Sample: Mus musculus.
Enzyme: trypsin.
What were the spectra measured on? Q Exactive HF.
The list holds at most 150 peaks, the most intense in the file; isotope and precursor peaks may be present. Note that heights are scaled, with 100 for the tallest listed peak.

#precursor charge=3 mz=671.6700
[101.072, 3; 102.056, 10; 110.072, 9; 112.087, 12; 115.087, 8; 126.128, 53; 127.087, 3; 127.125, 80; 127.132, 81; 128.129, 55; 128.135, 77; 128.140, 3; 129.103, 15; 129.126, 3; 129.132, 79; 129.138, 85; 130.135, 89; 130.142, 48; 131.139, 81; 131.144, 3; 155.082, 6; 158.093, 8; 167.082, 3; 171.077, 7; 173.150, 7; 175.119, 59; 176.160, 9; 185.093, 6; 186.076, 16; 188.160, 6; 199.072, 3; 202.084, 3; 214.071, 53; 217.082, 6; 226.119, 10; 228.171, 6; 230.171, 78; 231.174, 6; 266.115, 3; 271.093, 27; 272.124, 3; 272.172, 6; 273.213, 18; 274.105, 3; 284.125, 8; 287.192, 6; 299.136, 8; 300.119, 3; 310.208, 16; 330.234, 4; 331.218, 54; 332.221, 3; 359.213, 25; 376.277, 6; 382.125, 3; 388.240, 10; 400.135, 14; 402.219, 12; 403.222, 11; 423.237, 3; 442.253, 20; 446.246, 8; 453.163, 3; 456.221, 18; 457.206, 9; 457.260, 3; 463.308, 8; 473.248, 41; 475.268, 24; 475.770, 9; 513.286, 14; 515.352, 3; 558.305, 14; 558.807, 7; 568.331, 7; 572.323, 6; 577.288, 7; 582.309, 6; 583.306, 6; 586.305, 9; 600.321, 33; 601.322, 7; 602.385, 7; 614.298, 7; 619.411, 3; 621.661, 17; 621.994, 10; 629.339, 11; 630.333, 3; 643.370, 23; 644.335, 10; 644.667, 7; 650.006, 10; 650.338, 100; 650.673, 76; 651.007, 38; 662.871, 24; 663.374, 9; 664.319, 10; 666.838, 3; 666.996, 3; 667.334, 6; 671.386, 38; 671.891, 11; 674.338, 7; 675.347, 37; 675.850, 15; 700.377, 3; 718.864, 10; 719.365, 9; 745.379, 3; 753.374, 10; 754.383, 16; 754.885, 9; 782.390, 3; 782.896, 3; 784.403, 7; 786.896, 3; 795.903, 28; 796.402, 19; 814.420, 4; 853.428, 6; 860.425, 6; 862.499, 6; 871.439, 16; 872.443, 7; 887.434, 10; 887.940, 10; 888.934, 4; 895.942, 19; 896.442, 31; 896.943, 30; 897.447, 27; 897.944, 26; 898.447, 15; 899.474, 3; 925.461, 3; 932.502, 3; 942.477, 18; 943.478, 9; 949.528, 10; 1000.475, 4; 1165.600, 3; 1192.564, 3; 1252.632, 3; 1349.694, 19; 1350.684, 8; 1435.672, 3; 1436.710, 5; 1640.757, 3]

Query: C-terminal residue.
R, arginine.

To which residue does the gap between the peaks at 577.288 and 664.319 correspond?
The residue matching the gap of 87.031 is serine (S), residue mass 87.032.

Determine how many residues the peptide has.
It has 14 residues.

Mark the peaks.
175.119 is y(1); 619.411 is y(3); 310.208 is y(3)²⁺; 862.499 is y(5); 949.528 is y(6); 475.268 is y(6)²⁺; 1165.600 is y(8); 1252.632 is y(9); 1349.694 is y(10); 675.347 is y(10)²⁺; 1436.710 is y(11); 718.864 is y(11)²⁺; 754.383 is y(12)²⁺; 359.213 is b(1); 577.288 is b(3); 664.319 is b(4); 158.093 is y(1)-NH3; 515.352 is y(2)-NH3; 602.385 is y(3)-NH3; 423.237 is y(5)-NH3²⁺; 932.502 is y(6)-NH3; 666.838 is y(10)-NH3²⁺; 745.379 is y(12)-H2O²⁺; 442.253 is b(2)-CH4SO; 513.286 is b(3)-CH4SO; 600.321 is b(4)-CH4SO; 784.403 is b(6)-CH4SO; 871.439 is b(7)-CH4SO; 1000.475 is b(8)-CH4SO; 331.218 is a(1); 650.338 is prec-CH4SO³⁺; 272.124 is int(SPS); 102.056 is immonium E; 112.087 is immonium R-NH3; 230.171 is tag ion; 126.128 is reporter; 127.125 is reporter; 127.132 is reporter; 128.129 is reporter; 128.135 is reporter; 128.140 is reporter; 129.126 is reporter; 129.132 is reporter; 129.138 is reporter; 130.135 is reporter; 130.142 is reporter; 131.139 is reporter; 131.144 is reporter; 231.174 is tag ion+i; 332.221 is a(1)+i; 475.770 is y(6)²⁺+i; 601.322 is b(4)-CH4SO+i; 650.673 is prec-CH4SO³⁺+i; 651.007 is prec-CH4SO³⁺+2i; 675.850 is y(10)²⁺+i; 719.365 is y(11)²⁺+i; 754.885 is y(12)²⁺+i; 872.443 is b(7)-CH4SO+i

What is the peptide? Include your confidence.
(tmt)-EM(ox)ASPSSESNESK(tmt)R
Confidence: almost certain

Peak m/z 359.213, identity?
Ion b(1) is the peak at m/z 359.213: the first residue (E), charge 1+.